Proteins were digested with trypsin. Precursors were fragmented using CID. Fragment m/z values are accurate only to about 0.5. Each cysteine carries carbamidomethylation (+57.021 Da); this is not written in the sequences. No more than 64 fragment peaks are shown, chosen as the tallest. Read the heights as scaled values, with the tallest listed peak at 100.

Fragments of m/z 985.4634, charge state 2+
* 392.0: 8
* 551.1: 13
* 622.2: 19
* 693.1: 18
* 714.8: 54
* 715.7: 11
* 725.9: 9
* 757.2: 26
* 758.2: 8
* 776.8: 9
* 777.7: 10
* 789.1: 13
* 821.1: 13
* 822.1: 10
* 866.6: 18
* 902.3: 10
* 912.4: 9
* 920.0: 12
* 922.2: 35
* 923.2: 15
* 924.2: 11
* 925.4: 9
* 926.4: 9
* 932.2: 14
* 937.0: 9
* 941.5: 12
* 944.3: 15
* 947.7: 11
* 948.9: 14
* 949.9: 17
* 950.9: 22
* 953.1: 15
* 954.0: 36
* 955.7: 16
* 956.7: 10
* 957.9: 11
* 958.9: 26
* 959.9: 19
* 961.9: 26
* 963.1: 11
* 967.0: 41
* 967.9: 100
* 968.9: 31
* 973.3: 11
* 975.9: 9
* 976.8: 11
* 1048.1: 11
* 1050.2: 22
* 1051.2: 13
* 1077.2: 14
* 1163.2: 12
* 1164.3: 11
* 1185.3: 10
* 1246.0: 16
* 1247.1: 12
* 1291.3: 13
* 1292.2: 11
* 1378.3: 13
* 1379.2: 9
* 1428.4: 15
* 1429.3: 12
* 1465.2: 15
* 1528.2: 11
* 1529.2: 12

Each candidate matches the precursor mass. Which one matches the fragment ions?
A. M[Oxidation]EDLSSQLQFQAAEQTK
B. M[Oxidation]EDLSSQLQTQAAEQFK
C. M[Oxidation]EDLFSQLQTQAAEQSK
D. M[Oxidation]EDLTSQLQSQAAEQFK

B. How many b and y ions match? 10 for A, 13 for B, 2 for C and 6 for D.

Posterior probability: 99%
Interpreted peaks:
ion	m/z
b(3)	392.0
y(4)	551.1
y(5)	622.2
y(6)	693.1
b(7)-18	789.1
y(7)	821.1
b(8)-18	902.3
y(8)	922.2
y(8) isotope	923.2
b(9)	1048.1
y(9)	1050.2
y(9) isotope	1051.2
y(10)	1163.2
y(10) isotope	1164.3
y(11)	1291.3
y(11) isotope	1292.2
y(12)	1378.3
y(12) isotope	1379.2